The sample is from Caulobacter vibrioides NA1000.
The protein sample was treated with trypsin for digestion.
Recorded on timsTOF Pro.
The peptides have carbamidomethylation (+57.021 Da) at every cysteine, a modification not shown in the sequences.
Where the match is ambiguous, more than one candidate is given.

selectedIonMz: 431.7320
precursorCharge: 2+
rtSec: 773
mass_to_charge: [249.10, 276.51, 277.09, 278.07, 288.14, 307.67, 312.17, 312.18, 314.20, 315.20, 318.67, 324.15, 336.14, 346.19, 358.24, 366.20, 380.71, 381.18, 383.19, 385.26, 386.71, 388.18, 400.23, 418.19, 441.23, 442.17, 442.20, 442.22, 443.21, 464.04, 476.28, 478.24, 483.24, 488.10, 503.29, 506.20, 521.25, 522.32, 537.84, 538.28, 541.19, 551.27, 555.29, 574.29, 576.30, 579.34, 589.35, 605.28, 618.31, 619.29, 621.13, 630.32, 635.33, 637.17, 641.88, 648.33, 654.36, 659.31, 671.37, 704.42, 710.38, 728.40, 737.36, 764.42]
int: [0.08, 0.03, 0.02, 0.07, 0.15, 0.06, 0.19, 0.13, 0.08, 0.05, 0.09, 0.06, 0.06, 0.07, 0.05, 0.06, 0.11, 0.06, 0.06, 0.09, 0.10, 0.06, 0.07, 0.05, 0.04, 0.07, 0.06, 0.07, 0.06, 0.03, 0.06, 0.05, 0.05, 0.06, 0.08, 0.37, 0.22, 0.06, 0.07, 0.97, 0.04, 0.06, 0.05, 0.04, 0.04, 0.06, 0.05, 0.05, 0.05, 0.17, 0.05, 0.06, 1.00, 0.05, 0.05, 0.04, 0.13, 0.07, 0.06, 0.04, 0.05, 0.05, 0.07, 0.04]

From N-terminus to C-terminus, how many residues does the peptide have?
The peptide has 7 residues.

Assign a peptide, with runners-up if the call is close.
NLPPEHR
Conf.: strong, 95%

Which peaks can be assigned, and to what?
[(312.17, "y2"), (324.15, "int(PPE)"), (366.20, "y6-NH3++"), (441.23, "y3"), (521.25, "y4-NH3"), (538.28, "y4"), (618.31, "y5-NH3"), (635.33, "y5")]

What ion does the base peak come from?
Ion y5 is the peak at m/z 635.33: the last 5 residues (PPEHR), charge 1+.

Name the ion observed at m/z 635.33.
m/z 635.33 is due to y5, that is, the last 5 residues (PPEHR), charge 1+.

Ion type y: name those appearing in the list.
y2, y3, y4 and y5.